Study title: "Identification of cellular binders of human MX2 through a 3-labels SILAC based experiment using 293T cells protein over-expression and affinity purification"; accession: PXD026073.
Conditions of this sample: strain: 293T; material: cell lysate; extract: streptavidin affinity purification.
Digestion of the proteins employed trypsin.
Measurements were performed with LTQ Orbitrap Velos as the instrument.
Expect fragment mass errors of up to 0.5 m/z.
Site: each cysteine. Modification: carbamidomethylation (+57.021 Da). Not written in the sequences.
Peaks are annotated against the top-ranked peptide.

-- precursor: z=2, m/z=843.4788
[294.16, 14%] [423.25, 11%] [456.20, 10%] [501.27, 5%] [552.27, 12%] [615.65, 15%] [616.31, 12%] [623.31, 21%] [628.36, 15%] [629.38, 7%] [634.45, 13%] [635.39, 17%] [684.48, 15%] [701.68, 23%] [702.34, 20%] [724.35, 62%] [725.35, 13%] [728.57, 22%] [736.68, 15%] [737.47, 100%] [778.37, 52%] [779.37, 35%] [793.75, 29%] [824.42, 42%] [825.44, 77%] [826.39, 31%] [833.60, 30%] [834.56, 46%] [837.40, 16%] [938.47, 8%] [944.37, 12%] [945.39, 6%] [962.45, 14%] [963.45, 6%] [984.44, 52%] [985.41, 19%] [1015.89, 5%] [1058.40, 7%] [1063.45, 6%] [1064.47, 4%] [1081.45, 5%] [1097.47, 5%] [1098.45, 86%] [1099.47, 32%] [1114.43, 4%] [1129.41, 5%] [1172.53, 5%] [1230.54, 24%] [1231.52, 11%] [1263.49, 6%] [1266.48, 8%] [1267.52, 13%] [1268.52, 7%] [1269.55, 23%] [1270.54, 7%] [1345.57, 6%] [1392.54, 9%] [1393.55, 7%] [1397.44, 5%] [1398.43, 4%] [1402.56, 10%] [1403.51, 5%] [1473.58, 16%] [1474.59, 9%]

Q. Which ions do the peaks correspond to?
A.
- y2, 294.16
- y3, 423.25
- y4, 552.27
- y5, 623.31
- y6, 724.35
- y7, 837.40
- y8, 984.44
- y9, 1098.45
- y10, 1230.54
- y10 2+, 616.31
- y11, 1345.57
- y12, 1402.56
- y13, 1473.58
- y13 2+, 737.47
- b5, 456.20
- b7, 702.34
- b9, 962.45
- b10, 1063.45
- b12, 1263.49
- b13, 1392.54
- y9-NH3, 1081.45
- b9-H2O, 944.37
- prec-H2O 2+, 834.56
- y6 isotope, 725.35
- b9 isotope, 963.45
- y8 isotope, 985.41
- b10 isotope, 1064.47
- y9 isotope, 1099.47
- y10 isotope, 1231.52
- b13 isotope, 1393.55
- y12 isotope, 1403.51
- y13 isotope, 1474.59

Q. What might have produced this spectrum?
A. VLAGDK[Label:2H(4)]NFITAEELR[Label:13C(6)] 0.99

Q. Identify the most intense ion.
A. For m/z 737.47, the assignment is y13 2+: the last 13 residues (AGDKNFITAEELR), charge 2+.

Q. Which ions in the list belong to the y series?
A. y2, y3, y4, y5, y6, y7, y8, y9, y10, y11, y12 and y13.

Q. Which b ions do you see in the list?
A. b5, b7, b9, b10, b12 and b13.